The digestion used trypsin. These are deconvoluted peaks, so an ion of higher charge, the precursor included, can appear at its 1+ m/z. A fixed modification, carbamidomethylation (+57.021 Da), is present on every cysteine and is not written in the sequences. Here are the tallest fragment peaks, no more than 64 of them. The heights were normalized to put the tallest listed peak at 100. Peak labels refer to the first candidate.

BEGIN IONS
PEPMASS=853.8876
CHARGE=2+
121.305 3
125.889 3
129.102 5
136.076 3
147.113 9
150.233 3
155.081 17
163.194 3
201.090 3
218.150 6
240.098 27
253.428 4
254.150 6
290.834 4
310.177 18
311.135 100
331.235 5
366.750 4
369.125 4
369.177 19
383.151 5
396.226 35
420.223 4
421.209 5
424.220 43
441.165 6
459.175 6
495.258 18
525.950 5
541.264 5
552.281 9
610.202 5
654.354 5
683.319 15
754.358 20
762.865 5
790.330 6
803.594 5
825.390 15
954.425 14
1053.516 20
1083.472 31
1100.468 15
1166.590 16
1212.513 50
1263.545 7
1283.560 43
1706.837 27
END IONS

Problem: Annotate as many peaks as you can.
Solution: 129.102 (y1-H2O) | 136.076 (imm(Y)) | 147.113 (y1) | 240.098 (b2) | 310.177 (y2) | 311.135 (b3) | 396.226 (a4) | 420.223 (y3-H2O) | 421.209 (y3-NH3) | 424.220 (b4) | 459.175 (internal AEEE) | 495.258 (b5) | 552.281 (y4) | 683.319 (y5) | 754.358 (y6) | 825.390 (y7) | 954.425 (y8) | 1083.472 (y9) | 1212.513 (y10) | 1283.560 (y11)

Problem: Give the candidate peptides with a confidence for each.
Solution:
1) [Gln->pyro-Glu]-QQALAEEEAAMNQYK 0.99